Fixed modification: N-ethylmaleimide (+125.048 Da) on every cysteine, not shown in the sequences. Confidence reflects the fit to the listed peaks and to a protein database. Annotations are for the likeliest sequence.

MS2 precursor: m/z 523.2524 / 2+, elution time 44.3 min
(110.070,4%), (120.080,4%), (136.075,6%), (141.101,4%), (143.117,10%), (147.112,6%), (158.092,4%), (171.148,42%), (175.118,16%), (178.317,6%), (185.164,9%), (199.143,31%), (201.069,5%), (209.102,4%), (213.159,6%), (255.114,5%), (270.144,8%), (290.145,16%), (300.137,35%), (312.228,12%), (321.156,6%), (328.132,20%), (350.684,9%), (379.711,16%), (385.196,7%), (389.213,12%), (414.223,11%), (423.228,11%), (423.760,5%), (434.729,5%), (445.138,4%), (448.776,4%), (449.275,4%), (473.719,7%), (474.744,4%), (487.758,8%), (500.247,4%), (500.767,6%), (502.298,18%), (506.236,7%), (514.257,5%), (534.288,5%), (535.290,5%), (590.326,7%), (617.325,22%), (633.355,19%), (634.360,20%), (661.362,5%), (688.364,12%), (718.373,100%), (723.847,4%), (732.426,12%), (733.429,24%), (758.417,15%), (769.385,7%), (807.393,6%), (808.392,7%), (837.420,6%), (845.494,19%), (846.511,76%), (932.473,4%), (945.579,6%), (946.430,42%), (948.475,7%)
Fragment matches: 718.373: y(6), 946.430: y(7), 300.137: a(2), 617.325: y(5), 328.132: b(2), 502.298: y(4), 175.118: y(1), 290.145: y(2), 389.213: y(3), 350.684: y(6)-H2O(2+), 473.719: y(7)(2+), 158.092: y(1)-NH3, 445.138: int. CTD
Possible sequences: {"VCTDLVN[+0.9840]R": "firm"}
Mods: deamidation on N7; Molecular formula: C43H72N12O16S; Calculated monoisotopic mass: 1044.4910 Da; Mass error: -0.7 ppm; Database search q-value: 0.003; Precursor neutral mass: 1044.490 Da; Residues whose order the peaks leave open: none

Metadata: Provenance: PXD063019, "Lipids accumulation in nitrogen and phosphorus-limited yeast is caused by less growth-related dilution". The study's record names Yarrowia lipolytica and Rhodotorula toruloides. Protease: trypsin. The technique used to fragment the peptides was HCD.